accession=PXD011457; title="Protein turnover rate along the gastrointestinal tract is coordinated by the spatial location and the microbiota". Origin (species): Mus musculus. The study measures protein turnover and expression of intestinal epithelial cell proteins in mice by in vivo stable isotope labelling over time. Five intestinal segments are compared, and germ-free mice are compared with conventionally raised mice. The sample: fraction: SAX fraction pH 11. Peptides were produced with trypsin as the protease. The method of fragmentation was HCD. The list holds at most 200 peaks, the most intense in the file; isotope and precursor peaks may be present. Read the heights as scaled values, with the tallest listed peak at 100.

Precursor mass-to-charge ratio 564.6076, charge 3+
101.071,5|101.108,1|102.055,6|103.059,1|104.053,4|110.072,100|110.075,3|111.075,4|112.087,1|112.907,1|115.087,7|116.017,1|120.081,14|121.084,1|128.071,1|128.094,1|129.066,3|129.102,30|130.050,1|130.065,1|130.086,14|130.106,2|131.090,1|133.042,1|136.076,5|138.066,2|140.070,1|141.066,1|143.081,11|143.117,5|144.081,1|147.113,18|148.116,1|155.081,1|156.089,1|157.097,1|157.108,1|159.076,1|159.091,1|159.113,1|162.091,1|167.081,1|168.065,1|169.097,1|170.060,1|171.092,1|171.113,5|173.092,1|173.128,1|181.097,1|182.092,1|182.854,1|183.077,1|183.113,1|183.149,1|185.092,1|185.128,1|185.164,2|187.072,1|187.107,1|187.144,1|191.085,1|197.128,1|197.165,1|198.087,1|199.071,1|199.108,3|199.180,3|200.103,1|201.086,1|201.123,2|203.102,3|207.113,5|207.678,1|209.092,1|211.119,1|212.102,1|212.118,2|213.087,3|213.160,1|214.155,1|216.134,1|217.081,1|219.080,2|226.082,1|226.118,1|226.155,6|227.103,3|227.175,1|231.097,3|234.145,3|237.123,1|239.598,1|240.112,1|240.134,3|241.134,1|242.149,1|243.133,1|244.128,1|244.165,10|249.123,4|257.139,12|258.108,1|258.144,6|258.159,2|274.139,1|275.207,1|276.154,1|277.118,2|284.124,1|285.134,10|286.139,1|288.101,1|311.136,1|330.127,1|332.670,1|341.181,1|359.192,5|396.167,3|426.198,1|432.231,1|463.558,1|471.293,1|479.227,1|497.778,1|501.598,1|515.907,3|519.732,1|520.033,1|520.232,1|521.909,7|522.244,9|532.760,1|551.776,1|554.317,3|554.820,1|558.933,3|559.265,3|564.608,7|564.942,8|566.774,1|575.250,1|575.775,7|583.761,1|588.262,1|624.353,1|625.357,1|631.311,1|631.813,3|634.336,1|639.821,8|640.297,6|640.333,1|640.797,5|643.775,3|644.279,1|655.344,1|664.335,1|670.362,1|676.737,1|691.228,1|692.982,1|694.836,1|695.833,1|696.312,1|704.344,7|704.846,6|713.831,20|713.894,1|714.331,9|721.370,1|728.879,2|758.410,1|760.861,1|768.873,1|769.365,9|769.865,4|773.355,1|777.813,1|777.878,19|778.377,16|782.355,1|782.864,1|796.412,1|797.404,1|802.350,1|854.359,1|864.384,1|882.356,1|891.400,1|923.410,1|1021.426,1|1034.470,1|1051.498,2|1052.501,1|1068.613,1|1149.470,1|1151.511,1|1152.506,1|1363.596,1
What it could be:
#1 HFEARSC[Carbamidomethyl]MRQLEK, confident, 98%
Mods: carbamidomethylation on C7; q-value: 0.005; Protein match: Delta(24)-sterol reductase (Dhcr24, Q8VCH6); Protein positions: 447-459; Measured neutral mass: 1690.801 Da; Stretches of unproven order: A4-R5, S6-R9, Q10-L11
Annotated peaks: 147.11 y1; 276.15 y2; 1051.50 y8; 639.82 y10^2+; 704.34 y11^2+; 777.88 y12^2+; 285.13 b2; 588.26 b9^2+; 773.36 b12^2+; 129.10 y1-H2O; 130.09 y1-NH3; 258.14 y2-H2O; 1034.47 y8-NH3; 631.31 y10-NH3^2+; 695.83 y11-NH3^2+; 768.87 y12-H2O^2+; 769.37 y12-NH3^2+; 396.17 b3-H2O; 643.78 b10-NH3^2+; 257.14 a2; 558.93 precursor-NH3^3+; 564.61 precursor^3+; 173.09 int EA-CO; 183.08 int EA-H2O; 201.09 int EA; 214.16 int QL-CO; 242.15 int QL; 243.13 int LE; 249.12 int FE-CO; 277.12 int FE; 101.07 imm Q; 101.11 imm K; 102.06 imm E; 104.05 imm M; 110.07 imm H; 112.09 imm R-NH3; 120.08 imm F; 133.04 imm C(cam); 103.06 imm E isotope; 111.08 imm H isotope; 121.08 imm F isotope; 131.09 y1-NH3 isotope; 148.12 y1 isotope; 286.14 b2 isotope; 559.27 precursor-NH3^3+ isotope; 564.94 precursor^3+ isotope; 644.28 b10-NH3^2+ isotope; 704.85 y11^2+ isotope; 769.87 y12-NH3^2+ isotope; 778.38 y12^2+ isotope; 1052.50 y8 isotope